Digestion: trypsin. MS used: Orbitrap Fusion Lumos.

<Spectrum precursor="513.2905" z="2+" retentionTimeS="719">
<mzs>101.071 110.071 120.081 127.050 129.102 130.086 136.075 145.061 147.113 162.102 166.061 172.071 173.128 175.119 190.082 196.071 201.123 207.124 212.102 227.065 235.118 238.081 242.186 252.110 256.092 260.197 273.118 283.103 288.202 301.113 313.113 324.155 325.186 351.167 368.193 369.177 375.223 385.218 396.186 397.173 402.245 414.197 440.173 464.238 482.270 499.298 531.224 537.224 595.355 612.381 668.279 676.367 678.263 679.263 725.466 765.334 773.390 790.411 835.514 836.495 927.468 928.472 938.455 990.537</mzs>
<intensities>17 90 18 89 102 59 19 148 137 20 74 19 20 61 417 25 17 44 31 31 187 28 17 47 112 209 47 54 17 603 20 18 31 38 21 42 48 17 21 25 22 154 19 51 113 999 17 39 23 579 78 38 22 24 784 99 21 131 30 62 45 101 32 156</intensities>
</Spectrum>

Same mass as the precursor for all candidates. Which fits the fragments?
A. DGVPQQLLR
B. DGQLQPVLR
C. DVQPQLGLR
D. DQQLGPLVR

Choice B, DGQLQPVLR.

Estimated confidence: 0.98
What each peak is: [(101.071, "Q immonium"), (145.061, "a2"), (175.119, "y1"), (273.118, "a3"), (283.103, "b3-H2O"), (288.202, "y2"), (301.113, "b3"), (325.186, "QPV internal"), (396.186, "b4-H2O"), (397.173, "b4-NH3"), (414.197, "b4"), (595.355, "y5-NH3"), (612.381, "y5"), (725.466, "y6"), (836.495, "y7-NH3")]